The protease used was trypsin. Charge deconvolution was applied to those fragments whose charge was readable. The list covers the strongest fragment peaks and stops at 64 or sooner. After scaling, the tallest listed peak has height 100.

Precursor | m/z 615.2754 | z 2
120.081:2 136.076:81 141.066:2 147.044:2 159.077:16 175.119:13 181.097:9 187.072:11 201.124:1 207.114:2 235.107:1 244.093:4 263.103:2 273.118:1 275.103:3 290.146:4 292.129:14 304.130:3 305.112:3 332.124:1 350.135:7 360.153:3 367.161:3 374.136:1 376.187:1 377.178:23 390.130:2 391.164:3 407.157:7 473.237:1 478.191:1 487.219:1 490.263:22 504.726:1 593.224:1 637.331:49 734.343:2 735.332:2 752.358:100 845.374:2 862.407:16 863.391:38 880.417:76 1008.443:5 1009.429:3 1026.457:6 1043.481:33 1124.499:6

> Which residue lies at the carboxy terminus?
Arginine, R.

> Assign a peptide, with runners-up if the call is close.
DAYQDFLSDR
Match probability: 99%

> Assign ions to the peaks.
120.081 -> Imm-F | 136.076 -> Imm-Y | 159.077 -> a2 | 175.119 -> y1 | 187.072 -> b2 | 201.124 -> int(LS) | 207.114 -> int(AY-CO) | 235.107 -> int(AY) | 244.093 -> int(QD) | 263.103 -> int(DF) | 273.118 -> y2-NH3 | 290.146 -> y2 | 292.129 -> int(YQ) | 332.124 -> b3-H2O | 350.135 -> b3 | 360.153 -> y3-NH3 | 376.187 -> int(DFL) | 377.178 -> y3 | 391.164 -> int(QDF) | 407.157 -> int(YQD) | 473.237 -> y4-NH3 | 478.191 -> b4 | 490.263 -> y4 | 593.224 -> b5 | 637.331 -> y5 | 734.343 -> y6-H2O | 735.332 -> y6-NH3 | 752.358 -> y6 | 862.407 -> y7-H2O | 863.391 -> y7-NH3 | 880.417 -> y7 | 1026.457 -> y8-NH3 | 1043.481 -> y8

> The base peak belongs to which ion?
m/z 752.358 is identified as y6, representing the last 6 residues (DFLSDR), charge 1+.

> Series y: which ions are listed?
y1, y2, y3, y4, y5, y6, y7 and y8.

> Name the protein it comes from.
Esterase AGAP003155 (LOC113493412, A0A7E5VFW8, Trichoplusia ni), residues 221 to 230.